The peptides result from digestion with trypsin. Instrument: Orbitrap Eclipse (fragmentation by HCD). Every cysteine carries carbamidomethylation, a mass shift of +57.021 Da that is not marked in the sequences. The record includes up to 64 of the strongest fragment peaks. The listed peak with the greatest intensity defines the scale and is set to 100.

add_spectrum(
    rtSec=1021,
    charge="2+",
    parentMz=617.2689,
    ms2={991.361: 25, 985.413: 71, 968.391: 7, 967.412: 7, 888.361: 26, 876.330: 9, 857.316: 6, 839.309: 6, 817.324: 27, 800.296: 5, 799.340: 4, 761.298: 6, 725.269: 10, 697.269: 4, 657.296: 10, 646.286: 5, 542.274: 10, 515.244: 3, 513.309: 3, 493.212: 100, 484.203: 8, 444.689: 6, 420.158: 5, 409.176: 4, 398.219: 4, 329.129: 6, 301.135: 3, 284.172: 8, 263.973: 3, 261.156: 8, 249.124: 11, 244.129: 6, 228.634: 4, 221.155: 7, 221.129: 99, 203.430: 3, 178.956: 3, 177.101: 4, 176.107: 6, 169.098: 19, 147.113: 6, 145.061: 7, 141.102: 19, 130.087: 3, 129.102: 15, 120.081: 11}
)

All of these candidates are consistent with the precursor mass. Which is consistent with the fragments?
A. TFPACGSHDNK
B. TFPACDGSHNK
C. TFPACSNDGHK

Candidate B.

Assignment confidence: very high, 99%
Peak identities: 120.081 imm. F; 129.102 y1-H2O+; 130.087 y1-NH3+; 141.102 PA-CO internal; 145.061 GS internal; 147.113 y1+; 169.098 PA internal; 221.129 a2+; 244.129 y2-NH3+; 249.124 b2+; 261.156 y2+; 329.129 PAC internal; 398.219 y3+; 444.689 y8++; 484.203 y9-H2O++; 493.212 y9++; 542.274 y5+; 657.296 y6+; 800.296 y7-NH3+; 817.324 y7+; 888.361 y8+; 967.412 y9-H2O+; 968.391 y9-NH3+; 985.413 y9+